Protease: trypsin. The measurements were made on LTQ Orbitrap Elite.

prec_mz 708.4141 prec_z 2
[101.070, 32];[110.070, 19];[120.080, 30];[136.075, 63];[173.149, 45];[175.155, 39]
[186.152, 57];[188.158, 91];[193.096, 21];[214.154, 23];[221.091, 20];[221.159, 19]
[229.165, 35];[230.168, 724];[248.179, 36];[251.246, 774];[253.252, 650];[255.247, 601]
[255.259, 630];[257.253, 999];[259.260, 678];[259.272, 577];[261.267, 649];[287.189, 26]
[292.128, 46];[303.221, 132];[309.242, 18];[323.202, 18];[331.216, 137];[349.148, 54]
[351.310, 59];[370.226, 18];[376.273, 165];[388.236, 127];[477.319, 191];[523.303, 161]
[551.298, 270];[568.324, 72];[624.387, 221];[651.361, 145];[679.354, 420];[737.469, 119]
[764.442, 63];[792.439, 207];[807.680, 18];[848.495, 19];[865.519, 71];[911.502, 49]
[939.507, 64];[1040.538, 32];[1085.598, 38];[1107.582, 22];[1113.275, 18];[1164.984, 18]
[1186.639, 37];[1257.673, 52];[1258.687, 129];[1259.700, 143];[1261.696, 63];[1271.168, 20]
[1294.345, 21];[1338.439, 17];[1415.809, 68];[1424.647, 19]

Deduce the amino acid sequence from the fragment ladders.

The precursor m/z of 708.4141 at charge 2+ translates to a neutral mass of 1414.814 Da.

y series read C-terminus first; origin at water plus a proton (19.018):
y1 376.273: +357.255 = K(+229.16)
y2 477.319: +101.046 = T
y3 624.387: +147.068 = F
y4 737.469: +113.082 = L/I
y5 865.519: +128.050 = Q
From the last y ion up to MH+: 550.30 = a gap, not read here

b ladder (N-terminus first), start = proton (1.007):
b1 331.216: +330.209 = T with the terminal +229.16
b2 388.236: +57.020 = G
b3 551.298: +163.062 = Y
b4 679.354: +128.056 = Q
b5 792.439: +113.085 = L/I
b6 939.507: +147.068 = F
How far from the last b ion to MH+ minus water? 458.30 = possibly K(+229.16) + T

Match = [+229.1629]-TGYQLFTK[+229.1629], mass (calc.) = 1414.823 Da. The masses do not tell L from I, so that choice is not read from the ladders.

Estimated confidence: very high
Fragment annotation:
ion	m/z
y1	376.273
y2	477.319
y3	624.387
y4	737.469
y5	865.519
b1	331.216
b2	388.236
b3	551.298
b4	679.354
b5	792.439
b6	939.507
y5-NH3	848.495
b2-H2O	370.226
a1	303.221
a3	523.303
a4	651.361
a5	764.442
prec	1415.809
internal GYQ	349.148
imm(Q)	101.070
imm(F)	120.080
imm(Y)	136.075
tag ion	230.168